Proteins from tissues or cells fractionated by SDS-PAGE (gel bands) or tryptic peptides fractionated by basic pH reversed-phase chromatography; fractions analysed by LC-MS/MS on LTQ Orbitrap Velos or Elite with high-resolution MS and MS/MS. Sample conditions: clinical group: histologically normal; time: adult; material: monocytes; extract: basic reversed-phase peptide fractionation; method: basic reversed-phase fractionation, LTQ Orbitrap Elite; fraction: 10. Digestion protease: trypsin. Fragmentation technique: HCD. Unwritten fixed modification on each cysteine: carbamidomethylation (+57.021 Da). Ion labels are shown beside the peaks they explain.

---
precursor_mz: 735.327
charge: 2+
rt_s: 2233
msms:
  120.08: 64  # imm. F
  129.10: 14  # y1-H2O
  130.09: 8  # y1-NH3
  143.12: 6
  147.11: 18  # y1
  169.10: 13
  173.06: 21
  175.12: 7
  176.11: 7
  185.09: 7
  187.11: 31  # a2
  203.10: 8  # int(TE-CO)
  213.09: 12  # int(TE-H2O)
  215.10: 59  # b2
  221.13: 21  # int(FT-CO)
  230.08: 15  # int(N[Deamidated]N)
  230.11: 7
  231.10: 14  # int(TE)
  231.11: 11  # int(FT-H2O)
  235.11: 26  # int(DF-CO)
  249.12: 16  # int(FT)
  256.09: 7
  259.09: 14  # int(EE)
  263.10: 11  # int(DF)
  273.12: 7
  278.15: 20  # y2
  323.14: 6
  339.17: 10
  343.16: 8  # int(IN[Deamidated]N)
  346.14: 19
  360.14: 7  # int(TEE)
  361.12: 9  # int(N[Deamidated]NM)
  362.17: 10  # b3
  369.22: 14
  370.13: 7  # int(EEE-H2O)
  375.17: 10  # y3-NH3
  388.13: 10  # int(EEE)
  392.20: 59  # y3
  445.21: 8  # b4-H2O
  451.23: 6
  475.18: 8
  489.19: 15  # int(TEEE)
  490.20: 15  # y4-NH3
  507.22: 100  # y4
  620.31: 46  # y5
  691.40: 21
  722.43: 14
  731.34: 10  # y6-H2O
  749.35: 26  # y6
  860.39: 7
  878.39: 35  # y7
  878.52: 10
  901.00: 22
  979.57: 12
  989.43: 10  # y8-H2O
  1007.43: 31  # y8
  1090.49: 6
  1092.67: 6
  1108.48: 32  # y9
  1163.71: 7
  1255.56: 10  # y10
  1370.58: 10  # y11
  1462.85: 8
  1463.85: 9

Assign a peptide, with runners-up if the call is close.
VDFTEEEIN[Deamidated]NMK
Reliability: probable, 95%

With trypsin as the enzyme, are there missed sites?
Count: 0.

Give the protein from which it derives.
Ras GTPase-activating-like protein IQGAP1 (IQGAP1, P46940), residues 175 to 186.

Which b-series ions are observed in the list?
b2 and b3.

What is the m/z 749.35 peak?
At m/z 749.35 the ion is y6, which denotes the last 6 residues (EINNMK), charge 1+.